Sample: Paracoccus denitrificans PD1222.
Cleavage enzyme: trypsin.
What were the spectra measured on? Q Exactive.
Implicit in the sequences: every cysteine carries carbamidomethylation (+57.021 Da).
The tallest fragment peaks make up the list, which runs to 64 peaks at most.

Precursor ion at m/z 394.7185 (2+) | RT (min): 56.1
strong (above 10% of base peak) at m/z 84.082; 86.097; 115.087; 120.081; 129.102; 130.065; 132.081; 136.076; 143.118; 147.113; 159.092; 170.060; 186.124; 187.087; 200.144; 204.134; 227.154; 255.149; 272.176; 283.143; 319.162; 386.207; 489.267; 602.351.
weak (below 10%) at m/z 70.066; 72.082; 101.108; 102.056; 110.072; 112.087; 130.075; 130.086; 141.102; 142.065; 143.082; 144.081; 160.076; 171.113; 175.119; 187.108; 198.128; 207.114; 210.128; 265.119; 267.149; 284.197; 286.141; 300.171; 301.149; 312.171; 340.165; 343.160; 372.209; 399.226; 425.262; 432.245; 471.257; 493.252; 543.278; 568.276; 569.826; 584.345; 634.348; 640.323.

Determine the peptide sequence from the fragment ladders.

The precursor is at m/z 394.7185, its charge is 2+, and its neutral mass is 787.422 Da.

From a start of water plus a proton (19.018), the y ions read from the C-terminal end:
y1 147.113: +128.095 = K
y2 204.134: +57.021 = G
y3 319.162: +115.028 = D
y4 432.245: +113.083 = L/I
y5 489.267: +57.022 = G
y6 602.351: +113.084 = L/I
MH+ exceeds the last y ion by 186.08, corresponding to W

The spectrum matches WLGLDGK, whose calculated mass is 787.423 Da. The mass differences alone cannot distinguish L from I.

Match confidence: 99%
Labelled peaks:
imm(K-NH3): 84.082
imm(L/I): 86.097
imm(K): 101.108
y1-H2O: 129.102
y1-NH3: 130.086
int. LG-CO: 143.118
y1: 147.113
imm(W): 159.092
int. LG: 171.113
y2-H2O: 186.124
y2-NH3: 187.108
y2: 204.134
a2: 272.176
int. LGL: 284.197
int. GLD: 286.141
b2: 300.171
y3-H2O: 301.149
y3: 319.162
int. GLDG: 343.160
p-NH3²⁺: 386.207
int. LGLD: 399.226
y4: 432.245
y5-H2O: 471.257
y5: 489.267
y6-H2O: 584.345
y6: 602.351